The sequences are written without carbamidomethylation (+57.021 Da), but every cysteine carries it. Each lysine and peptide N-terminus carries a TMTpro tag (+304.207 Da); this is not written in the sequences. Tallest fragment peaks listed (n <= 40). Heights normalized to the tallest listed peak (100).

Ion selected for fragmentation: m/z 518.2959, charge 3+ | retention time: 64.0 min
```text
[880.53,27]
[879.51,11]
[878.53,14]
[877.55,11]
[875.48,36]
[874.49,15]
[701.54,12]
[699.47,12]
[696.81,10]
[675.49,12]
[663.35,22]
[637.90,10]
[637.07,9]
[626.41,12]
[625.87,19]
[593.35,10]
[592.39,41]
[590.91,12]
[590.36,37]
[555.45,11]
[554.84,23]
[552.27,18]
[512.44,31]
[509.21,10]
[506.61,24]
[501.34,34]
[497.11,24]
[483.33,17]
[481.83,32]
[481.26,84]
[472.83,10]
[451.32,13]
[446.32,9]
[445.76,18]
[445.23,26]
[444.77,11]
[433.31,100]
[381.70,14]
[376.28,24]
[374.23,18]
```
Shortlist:
#1 VLSASQAFAAQR	strong, 90%
Mods: only the fixed ones
Calculated mass: 1551.8694 Da
Backbone bonds with an ion: 6 of 11
Taxon: Homo sapiens
Peak identities:
```text
[880.53,27] (?)
[879.51,11] (?)
[878.53,14] (y(8)+)
[877.55,11] (?)
[875.48,36] (?)
[874.49,15] (?)
[701.54,12] (?)
[699.47,12] (?)
[696.81,10] (?)
[675.49,12] (b(4)+)
[663.35,22] (y(6)+)
[637.90,10] (?)
[637.07,9] (?)
[626.41,12] (?)
[625.87,19] (b(10)++)
[593.35,10] (y(5)+ isotope)
[592.39,41] (y(5)+)
[590.91,12] (?)
[590.36,37] (b(9)++)
[555.45,11] (?)
[554.84,23] (b(8)++)
[552.27,18] (?)
[512.44,31] (precursor-H2O+++)
[509.21,10] (?)
[506.61,24] (?)
[501.34,34] (?)
[497.11,24] (?)
[483.33,17] (?)
[481.83,32] (?)
[481.26,84] (b(7)++)
[472.83,10] (?)
[451.32,13] (?)
[446.32,9] (?)
[445.76,18] (b(6)++)
[445.23,26] (y(4)+)
[444.77,11] (?)
[433.31,100] (?)
[381.70,14] (?)
[376.28,24] (a(1)+)
[374.23,18] (y(3)+)
```

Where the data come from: This sample is of Homo sapiens origin. Protein digestion was performed with trypsin. The measurements used Orbitrap Fusion Lumos as the mass spectrometer and CID for fragmentation. The fragment scans are low resolution (about ±0.5 m/z).